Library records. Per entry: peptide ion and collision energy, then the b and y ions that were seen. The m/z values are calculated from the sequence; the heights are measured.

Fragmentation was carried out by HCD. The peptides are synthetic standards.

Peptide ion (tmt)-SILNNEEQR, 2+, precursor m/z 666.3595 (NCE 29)
175.119   31 = y(1)+
303.178   100 = y(2)+
317.202   21 = b(1)+
430.286   24 = b(2)+
432.220   26 = y(3)+
543.370   26 = b(3)+
771.456   13 = b(5)+
789.349   17 = y(6)+
900.499   43 = b(6)+
902.433   28 = y(7)+
1015.517   23 = y(8)+
1029.541   97 = b(7)+
1157.600   28 = b(8)+

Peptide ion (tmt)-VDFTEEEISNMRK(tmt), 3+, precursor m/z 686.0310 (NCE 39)
266.692   2 = y(2)++
329.239   27 = b(1)+
332.212   7 = y(3)++
376.276   47 = y(1)+
389.234   4 = y(4)++
432.750   7 = y(5)++
444.266   63 = b(2)+
489.292   43 = y(6)++
532.377   2 = y(2)+
553.813   21 = y(7)++
591.334   16 = b(3)+
618.334   19 = y(8)++
663.417   3 = y(3)+
682.856   6 = y(9)++
692.382   19 = b(4)+
733.380   11 = y(10)++
777.460   3 = y(4)+
806.914   37 = y(11)++
821.424   29 = b(5)+
840.909   6 = b(12)++
864.427   30 = y(12)++
950.467   100 = b(6)+
977.576   5 = y(6)+
1079.509   31 = b(7)+
1106.619   4 = y(7)+
1192.594   3 = b(8)+
1235.661   3 = y(8)+
1364.704   2 = y(9)+
1465.752   2 = y(10)+

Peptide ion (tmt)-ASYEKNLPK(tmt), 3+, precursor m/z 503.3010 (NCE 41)
237.168   10 = y(2)++
301.207   10 = b(1)+
376.276   44 = y(1)+
388.239   22 = b(2)+
404.724   3 = b(5)++
461.745   13 = b(6)++
473.328   100 = y(2)+
518.287   1 = b(7)++
551.303   19 = b(3)+
586.413   6 = y(3)+
680.345   26 = b(4)+
700.456   3 = y(4)+
808.440   8 = b(5)+
922.483   2 = b(6)+

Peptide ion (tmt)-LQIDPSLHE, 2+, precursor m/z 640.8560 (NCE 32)
285.119   44 = y(2)+
343.254   5 = b(1)+
398.203   4 = y(3)+
471.313   9 = b(2)+
485.235   2 = y(4)+
567.329   6 = b(8)++
582.288   37 = y(5)+
584.397   7 = b(3)+
699.424   100 = b(4)+
796.477   2 = b(5)+
883.509   26 = b(6)+
996.593   46 = b(7)+

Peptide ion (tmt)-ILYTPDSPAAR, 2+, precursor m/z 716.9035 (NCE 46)
175.119   73 = y(1)+
246.156   9 = y(2)+
317.193   3 = y(3)+
343.254   90 = b(1)+
414.246   23 = y(4)+
456.338   61 = b(2)+
501.278   100 = y(5)+
616.305   3 = y(6)+
619.402   35 = b(3)+
713.358   10 = y(7)+
720.449   22 = b(4)+
814.405   3 = y(8)+
932.529   9 = b(6)+
977.469   3 = y(9)+
1019.561   2 = b(7)+
1090.553   4 = y(10)+

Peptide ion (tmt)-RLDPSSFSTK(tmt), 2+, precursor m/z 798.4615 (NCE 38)
376.276   6 = y(1)+
386.271   5 = b(1)+
477.323   3 = y(2)+
499.355   2 = b(2)+
564.355   3 = y(3)+
614.382   47 = b(3)+
798.456   100 = y(5)+
885.488   1 = y(6)+
982.541   24 = y(7)+
1097.568   1 = y(8)+
1210.652   1 = y(9)+
1220.647   1 = b(9)+

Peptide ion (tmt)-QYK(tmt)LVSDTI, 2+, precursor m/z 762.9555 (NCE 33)
233.150   2 = y(2)+
358.229   8 = b(1)+
496.321   20 = b(4)++
521.292   3 = b(2)+
545.855   37 = b(5)++
589.371   13 = b(6)++
646.884   100 = b(7)++
697.408   24 = b(8)++
878.550   1 = b(3)+
991.634   2 = b(4)+
1004.619   2 = y(7)+
1090.703   1 = b(5)+
1167.682   4 = y(8)+

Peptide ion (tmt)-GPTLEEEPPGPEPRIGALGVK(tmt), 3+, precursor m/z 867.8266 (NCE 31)
287.192   7 = b(1)+
376.276   8 = y(1)+
475.344   1 = y(2)+
485.292   2 = b(3)+
532.366   3 = y(3)+
570.377   51 = y(9)++
598.376   5 = b(4)+
645.450   2 = y(4)+
683.424   2 = y(11)++
711.935   2 = y(12)++
727.419   6 = b(5)+
760.462   5 = y(13)++
773.508   3 = y(6)+
808.988   100 = y(14)++
856.461   12 = b(6)+
858.444   5 = b(14)++
873.509   8 = y(15)++
886.592   3 = y(7)+
938.031   7 = y(16)++
979.015   1 = b(17)++
985.504   64 = b(7)+
1002.552   5 = y(17)++
1035.557   2 = b(18)++
1059.094   2 = y(18)++
1064.068   1 = b(19)++
1082.557   3 = b(8)+
1113.602   4 = b(20)++
1139.746   2 = y(9)+
1158.144   8 = y(20)++
1236.631   3 = b(10)+
1462.726   13 = b(12)+
1519.916   1 = y(13)+
1616.969   2 = y(14)+

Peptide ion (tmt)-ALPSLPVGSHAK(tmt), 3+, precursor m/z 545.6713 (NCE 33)
292.690   63 = y(3)++
301.207   12 = b(1)+
336.206   23 = y(4)++
364.716   51 = y(5)++
376.276   43 = y(1)+
414.291   32 = b(2)+
447.313   83 = y(2)+
462.777   100 = y(7)++
511.344   1 = b(3)+
519.319   5 = y(8)++
584.372   26 = y(3)+
594.851   11 = b(10)++
598.376   38 = b(4)+
611.361   10 = y(10)++
630.369   7 = b(11)++
667.903   2 = y(11)++
671.404   11 = y(4)+
711.460   75 = b(5)+
728.425   32 = y(5)+
827.494   9 = y(6)+
907.581   7 = b(7)+
924.546   11 = y(7)+
964.603   4 = b(8)+
1051.635   8 = b(9)+

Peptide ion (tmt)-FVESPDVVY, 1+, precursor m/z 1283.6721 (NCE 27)
377.239   10 = b(1)+
476.307   20 = b(2)+
592.298   4 = y(5)+
605.350   42 = b(3)+
679.330   2 = y(6)+
692.382   70 = b(4)+
904.461   68 = b(6)+
907.441   1 = y(8)+
1003.530   68 = b(7)+
1102.598   100 = b(8)+

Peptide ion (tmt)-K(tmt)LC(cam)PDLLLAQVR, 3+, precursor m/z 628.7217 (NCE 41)
175.119   32 = y(1)+
274.187   4 = y(2)+
294.218   20 = b(1)++
350.760   12 = b(2)++
402.246   3 = y(3)+
430.775   22 = b(3)++
473.283   12 = y(4)+
536.815   100 = b(5)++
586.367   17 = y(5)+
587.428   7 = b(1)+
593.357   40 = b(6)++
649.899   32 = b(7)++
699.451   14 = y(6)+
706.441   9 = b(8)++
741.960   2 = b(9)++
812.535   35 = y(7)+
860.543   2 = b(3)+
927.562   5 = y(8)+
1024.615   21 = y(9)+
1072.623   4 = b(5)+
1184.646   6 = y(10)+
1297.730   7 = y(11)+

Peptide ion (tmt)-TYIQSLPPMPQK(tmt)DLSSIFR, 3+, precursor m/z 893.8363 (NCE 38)
175.119   31 = y(1)+
322.187   3 = y(2)+
331.218   31 = b(1)+
435.271   3 = y(3)+
494.281   52 = b(2)+
522.303   3 = y(4)+
597.856   3 = y(8)++
607.365   53 = b(3)+
609.336   8 = y(5)+
710.411   48 = y(10)++
722.420   52 = y(6)+
735.424   50 = b(4)+
775.932   8 = y(11)++
822.456   87 = b(5)+
824.458   29 = y(12)++
837.446   6 = y(7)+
872.984   100 = y(13)++
929.527   5 = y(14)++
935.540   55 = b(6)+
979.545   6 = b(13)++
1419.816   21 = y(10)+
1647.909   6 = y(12)+
1744.962   10 = y(13)+

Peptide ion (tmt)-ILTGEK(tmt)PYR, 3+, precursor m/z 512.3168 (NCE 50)
175.119   100 = y(1)+
338.182   8 = y(2)+
343.254   95 = b(1)+
396.750   6 = y(4)++
435.235   45 = y(3)+
456.338   43 = b(2)+
489.782   2 = y(6)++
540.306   3 = y(7)++
550.858   4 = b(6)++
557.386   19 = b(3)+
596.848   3 = y(8)++
599.384   2 = b(7)++
614.407   21 = b(4)+
743.450   19 = b(5)+
792.493   6 = y(4)+
978.557   6 = y(6)+
1079.605   7 = y(7)+
1192.689   4 = y(8)+